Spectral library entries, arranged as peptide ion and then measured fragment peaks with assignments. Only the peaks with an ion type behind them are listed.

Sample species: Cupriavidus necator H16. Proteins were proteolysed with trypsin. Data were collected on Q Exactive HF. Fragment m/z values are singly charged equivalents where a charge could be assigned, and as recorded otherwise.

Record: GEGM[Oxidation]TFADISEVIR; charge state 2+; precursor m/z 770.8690
102.056 ... 67 "imm(E)"
120.082 ... 321 "imm(F)"
159.077 ... 239 "a2"
175.119 ... 531 "y1"
187.072 ... 420 "b2"
205.064 ... 360 "int(GM[Oxidation])"
244.093 ... 535 "b3"
271.175 ... 100 "y2-NH3"
288.101 ... 81 "int(GM[Oxidation]T-H2O)"
288.202 ... 170 "y2"
306.110 ... 112 "int(GM[Oxidation]T)"
387.271 ... 144 "y3"
391.129 ... 156 "b4"
516.316 ... 80 "y4"
603.347 ... 429 "y5"
716.433 ... 499 "y6"
831.455 ... 572 "y7"
902.494 ... 999 "y8"
1049.563 ... 690 "y9"
1150.598 ... 671 "y10"
Certainty: confident, 99%

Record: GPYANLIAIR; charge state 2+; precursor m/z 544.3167
127.087 ... 994 "a2"
136.076 ... 546 "imm(Y)"
155.082 ... 999 "b2"
158.093 ... 47 "y1-NH3"
175.119 ... 444 "y1"
185.130 ... 43 "int(IA)"
200.141 ... 55 "int(NL-CO)"
228.136 ... 47 "int(NL)"
233.129 ... 129 "int(PY-CO)"
235.108 ... 44 "int(YA)"
261.122 ... 51 "int(PY)"
271.176 ... 72 "y2-NH3"
288.204 ... 43 "y2"
290.150 ... 94 "a3"
300.136 ... 67 "b3-H2O"
318.145 ... 172 "b3"
332.160 ... 68 "int(PYA)"
359.240 ... 180 "y3"
412.257 ... 45 "int(ANLI)"
472.326 ... 264 "y4"
585.410 ... 189 "y5"
699.452 ... 396 "y6"
770.488 ... 524 "y7"
933.549 ... 295 "y8"
Certainty: confident, 99%

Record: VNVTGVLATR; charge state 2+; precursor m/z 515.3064
158.093 ... 38 "y1-NH3"
159.078 ... 21 "int(TG)"
173.129 ... 47 "int(VT-CO)"
175.119 ... 166 "y1"
185.128 ... 20 "int(LA)"
186.124 ... 297 "a2"
197.092 ... 221 "b2-NH3"
201.124 ... 41 "int(VT)"
214.119 ... 999 "b2"
240.136 ... 28 "int(VTG-H2O)"
258.143 ... 83 "int(VTG)"
270.180 ... 24 "int(GVL)"
276.168 ... 42 "y2"
313.188 ... 68 "b3"
315.167 ... 31 "int(NVT)"
330.177 ... 21 "y3-NH3"
347.205 ... 77 "y3"
397.209 ... 35 "b4-NH3"
443.264 ... 21 "y4-NH3"
460.289 ... 108 "y4"
559.358 ... 42 "y5"
616.378 ... 417 "y6"
717.426 ... 568 "y7"
816.496 ... 300 "y8"
930.544 ... 71 "y9"
Certainty: confident, 99%